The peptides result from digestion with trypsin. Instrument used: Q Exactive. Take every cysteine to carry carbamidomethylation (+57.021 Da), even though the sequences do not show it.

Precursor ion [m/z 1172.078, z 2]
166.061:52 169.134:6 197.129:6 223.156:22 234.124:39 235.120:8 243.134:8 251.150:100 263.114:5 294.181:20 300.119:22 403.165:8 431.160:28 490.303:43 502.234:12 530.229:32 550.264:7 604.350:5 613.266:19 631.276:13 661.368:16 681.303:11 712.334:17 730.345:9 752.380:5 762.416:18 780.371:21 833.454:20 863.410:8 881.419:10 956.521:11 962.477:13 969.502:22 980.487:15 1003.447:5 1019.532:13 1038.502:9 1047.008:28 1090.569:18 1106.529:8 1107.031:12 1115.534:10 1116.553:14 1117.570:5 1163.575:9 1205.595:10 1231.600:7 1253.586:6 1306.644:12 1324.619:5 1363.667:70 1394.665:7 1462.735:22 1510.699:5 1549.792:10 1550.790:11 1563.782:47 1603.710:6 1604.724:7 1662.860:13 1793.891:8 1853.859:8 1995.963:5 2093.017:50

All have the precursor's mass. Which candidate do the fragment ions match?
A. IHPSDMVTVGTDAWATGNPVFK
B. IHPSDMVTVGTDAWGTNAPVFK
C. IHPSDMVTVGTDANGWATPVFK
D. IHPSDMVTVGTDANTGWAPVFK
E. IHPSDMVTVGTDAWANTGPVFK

The peptide is IHPSDMVTVGTDAWATGNPVFK (A). b and y ions matched: 29 for A, 26 for B, 24 for C, 24 for D and 27 for E.

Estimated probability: 0.99
Explained peaks:
ion	m/z
int. PV-CO	169.134
int. PV	197.129
a2	223.156
int. HP	235.120
b2	251.150
y2	294.181
int. PSD	300.119
int. PSDM	431.160
y4	490.303
int. PSDMV	530.229
b5	550.264
y5	604.350
int. PSDMVT	631.276
y6	661.368
b6	681.303
a7	752.380
y7	762.416
b7	780.371
y8	833.454
b8-H2O	863.410
b8	881.419
b9-H2O	962.477
b9	980.487
y9	1019.532
y20-NH3++	1038.502
y20++	1047.008
y10	1090.569
y21-H2O++	1106.529
y21-NH3++	1107.031
y21++	1115.534
y11	1205.595
b12	1253.586
y12	1306.644
b13	1324.619
y13	1363.667
y14	1462.735
b14	1510.699
y15	1563.782
y16	1662.860
y17	1793.891
b18	1853.859
y19	1995.963
y20	2093.017